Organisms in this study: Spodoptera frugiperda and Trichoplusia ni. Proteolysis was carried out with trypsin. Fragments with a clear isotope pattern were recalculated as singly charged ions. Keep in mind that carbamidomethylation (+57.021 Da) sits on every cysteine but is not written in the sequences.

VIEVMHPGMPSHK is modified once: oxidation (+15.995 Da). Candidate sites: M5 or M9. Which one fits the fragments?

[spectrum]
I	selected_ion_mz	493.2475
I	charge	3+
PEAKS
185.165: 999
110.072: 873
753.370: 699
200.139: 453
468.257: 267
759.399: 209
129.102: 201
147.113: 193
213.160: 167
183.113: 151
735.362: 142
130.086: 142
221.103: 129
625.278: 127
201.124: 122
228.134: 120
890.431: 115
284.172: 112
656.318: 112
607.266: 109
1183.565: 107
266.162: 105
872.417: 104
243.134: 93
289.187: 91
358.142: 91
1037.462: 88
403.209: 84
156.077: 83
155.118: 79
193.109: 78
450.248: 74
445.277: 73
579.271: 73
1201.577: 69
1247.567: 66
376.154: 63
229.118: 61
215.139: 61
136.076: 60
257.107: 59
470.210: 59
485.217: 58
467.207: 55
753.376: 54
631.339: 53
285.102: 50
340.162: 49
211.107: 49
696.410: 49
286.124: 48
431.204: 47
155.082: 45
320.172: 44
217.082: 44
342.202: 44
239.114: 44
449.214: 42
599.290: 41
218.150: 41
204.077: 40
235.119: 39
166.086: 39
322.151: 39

Position of the modification: M5. Written out: VIEVM(+15.99)HPGMPSHK. Take y6+ at 656.318, y7+ at 753.370 and y8+ at 890.431: this evidence fits M5 and not M9.

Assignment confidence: firm
Labelled peaks: 147.113: y1+ | 284.172: y2+ | 468.257: y4+ | 656.318: y6+ | 753.370: y7+ | 890.431: y8+ | 1037.462: y9+ | 213.160: b2+ | 342.202: b3+ | 129.102: y1-H2O+ | 130.086: y1-NH3+ | 266.162: y2-H2O+ | 450.248: y4-H2O+ | 735.362: y7-H2O+ | 872.417: y8-H2O+ | 1201.577: y11-CH4SO+ | 1247.567: y11-H2O+ | 185.165: a2+ | 155.082: int PG | 201.124: int EV-CO | 211.107: int EV-H2O | 215.139: int IE-CO | 229.118: int EV | 235.119: int HP | 243.134: int IE | 257.107: int M(+15.99)H-CO | 285.102: int M(+15.99)H | 286.124: int PGM | 322.151: int PSH | 358.142: int EVM(+15.99)-H2O | 376.154: int EVM(+15.99) | 470.210: int PGMPS | 607.266: int PGMPSH | 110.072: immonium H